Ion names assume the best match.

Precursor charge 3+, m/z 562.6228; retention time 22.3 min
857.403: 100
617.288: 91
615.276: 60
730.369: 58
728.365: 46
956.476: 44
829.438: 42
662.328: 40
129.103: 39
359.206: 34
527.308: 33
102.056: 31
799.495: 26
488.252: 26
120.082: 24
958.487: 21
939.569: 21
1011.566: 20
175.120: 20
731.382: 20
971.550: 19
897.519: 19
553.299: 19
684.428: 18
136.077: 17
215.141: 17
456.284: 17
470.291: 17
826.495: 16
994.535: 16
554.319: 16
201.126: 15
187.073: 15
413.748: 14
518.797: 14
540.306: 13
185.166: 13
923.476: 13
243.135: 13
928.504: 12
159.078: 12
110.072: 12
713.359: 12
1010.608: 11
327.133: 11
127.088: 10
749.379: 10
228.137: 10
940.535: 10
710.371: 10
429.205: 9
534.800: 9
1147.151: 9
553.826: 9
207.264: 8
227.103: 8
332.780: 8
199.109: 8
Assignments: 175.120 y1 +R, 359.206 y3 +PS, 488.252 y4 +E, 617.288 y5 +E, 730.369 y6 +L, 829.438 y7 +V, 958.487 y8 +E, 615.276 b5, 728.365 b6 +I, 857.403 b7 +E, 429.205 b7^2, 956.476 b8 +V, 713.359 y6-NH3, 199.109 int(EP-CO), 215.141 int(EI-CO), 227.103 int(EP), 243.135 int(EI), 102.056 imm. E
Top hit: REEAEIEVLEEPSR
Conf.: high
Next best: none
Modified residues: none; Molecular formula: C70H116N20O28; Calculated mass: 1684.8268 Da; Mass error: +11.7 ppm; Cleavages seen: 8 of 13; Cleavage: one end was not made by the enzyme; Residues whose order the peaks leave open: R1-E5, P12-S13

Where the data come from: The sample analysed here came from Desulfofundulus sp. TPOSR. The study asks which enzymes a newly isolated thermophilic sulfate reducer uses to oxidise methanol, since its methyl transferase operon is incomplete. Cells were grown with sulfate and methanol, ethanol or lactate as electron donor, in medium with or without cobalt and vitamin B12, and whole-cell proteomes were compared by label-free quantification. Experimental condition: strain: TPOSR (DSM 110707); genome: GCF_011393055.1; material: cells; treatment: methanol (20 mM) as electron donor; time: mid-exponential phase. Proteins were cut into peptides with trypsin. Fragmentation by HCD; spectra measured on Orbitrap Exploris 480.